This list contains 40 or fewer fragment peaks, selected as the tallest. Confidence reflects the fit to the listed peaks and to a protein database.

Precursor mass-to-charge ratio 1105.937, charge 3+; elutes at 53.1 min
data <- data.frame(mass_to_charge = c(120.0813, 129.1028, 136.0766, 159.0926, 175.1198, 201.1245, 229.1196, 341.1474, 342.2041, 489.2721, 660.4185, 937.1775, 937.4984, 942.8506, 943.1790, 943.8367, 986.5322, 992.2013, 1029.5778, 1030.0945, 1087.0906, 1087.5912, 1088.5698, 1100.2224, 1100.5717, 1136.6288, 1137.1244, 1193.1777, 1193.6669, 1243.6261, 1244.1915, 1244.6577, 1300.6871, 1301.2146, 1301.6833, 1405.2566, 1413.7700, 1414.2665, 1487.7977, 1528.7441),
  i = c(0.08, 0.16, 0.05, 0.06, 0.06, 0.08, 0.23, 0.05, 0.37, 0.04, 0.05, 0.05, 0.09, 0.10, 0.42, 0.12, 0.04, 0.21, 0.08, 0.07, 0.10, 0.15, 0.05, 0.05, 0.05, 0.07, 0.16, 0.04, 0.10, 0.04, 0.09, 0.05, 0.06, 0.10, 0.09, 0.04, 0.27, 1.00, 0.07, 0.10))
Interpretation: DLLFPENTLVDEN(deam)VAKVLVEREVSSVMIR - toss-up, 45%
Fragment matches: 175.1198 (y1), 1087.5912 (y19++), 1137.1244 (y20++), 1193.6669 (y21++), 1244.1915 (y22++), 1301.2146 (y23++), 1414.2665 (y25++), 1487.7977 (y26++), 992.2013 (y26+++), 229.1196 (b2), 342.2041 (b3), 489.2721 (b4), 1405.2566 (y25-H2O++), 201.1245 (a2), 341.1474 (internal PEN), 120.0813 (F immonium)

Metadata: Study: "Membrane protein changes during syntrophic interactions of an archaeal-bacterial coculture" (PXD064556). The study's record names Nitratidesulfovibrio vulgaris str. Hildenborough and Methanococcus maripaludis S2. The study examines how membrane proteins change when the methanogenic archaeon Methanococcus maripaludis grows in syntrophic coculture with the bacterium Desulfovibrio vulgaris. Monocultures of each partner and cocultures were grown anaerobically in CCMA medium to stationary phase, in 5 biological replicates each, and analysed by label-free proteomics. Sample conditions: material: whole cells; medium: CCMA medium, anaerobic, 37 °C; time: stationary phase. The protein sample was treated with trypsin for digestion. Fragmentation was carried out by HCD, with Orbitrap Exploris 480 as the instrument.